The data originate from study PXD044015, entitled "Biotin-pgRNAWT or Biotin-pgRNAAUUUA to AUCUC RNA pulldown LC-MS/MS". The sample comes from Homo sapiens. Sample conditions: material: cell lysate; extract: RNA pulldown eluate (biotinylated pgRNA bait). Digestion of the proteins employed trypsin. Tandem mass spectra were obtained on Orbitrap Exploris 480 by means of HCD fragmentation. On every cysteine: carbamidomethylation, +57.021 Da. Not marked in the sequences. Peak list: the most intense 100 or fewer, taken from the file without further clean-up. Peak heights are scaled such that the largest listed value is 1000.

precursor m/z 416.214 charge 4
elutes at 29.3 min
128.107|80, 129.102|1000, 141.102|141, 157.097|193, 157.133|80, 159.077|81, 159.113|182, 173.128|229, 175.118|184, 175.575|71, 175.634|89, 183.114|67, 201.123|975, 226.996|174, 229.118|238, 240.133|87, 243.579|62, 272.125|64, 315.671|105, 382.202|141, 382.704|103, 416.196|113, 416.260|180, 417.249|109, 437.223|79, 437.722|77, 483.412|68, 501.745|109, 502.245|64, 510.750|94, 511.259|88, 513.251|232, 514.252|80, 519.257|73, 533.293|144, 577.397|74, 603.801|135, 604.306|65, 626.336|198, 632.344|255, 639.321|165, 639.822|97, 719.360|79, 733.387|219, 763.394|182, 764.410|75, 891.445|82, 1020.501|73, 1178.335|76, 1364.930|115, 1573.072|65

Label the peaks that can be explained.
175.118 -> y1, 513.251 -> y4, 626.336 -> y5, 763.394 -> y6, 382.202 -> y6 2+, 891.445 -> y7, 1020.501 -> y8, 510.750 -> y8 2+, 603.801 -> y10 2+, 639.321 -> y11 2+, 157.097 -> b2, 272.125 -> b3, 437.223 -> y7-H2O 2+, 501.745 -> y8-H2O 2+, 129.102 -> a2, 159.077 -> internal AS, 201.123 -> internal DL-CO, 229.118 -> internal DL, 382.704 -> y6 2+ isotope, 437.722 -> y7-H2O 2+ isotope, 502.245 -> y8-H2O 2+ isotope, 514.252 -> y4 isotope, 604.306 -> y10 2+ isotope, 639.822 -> y11 2+ isotope

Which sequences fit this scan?
GVDLASVEQHINSHR
Posterior probability: 0.99

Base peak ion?
Assignment for m/z 129.102: a2, i.e. the first 2 residues (GV), charge 1+, minus CO.

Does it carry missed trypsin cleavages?
No, none.

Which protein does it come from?
Desmoplakin (DSP, P15924), residues 208 to 222.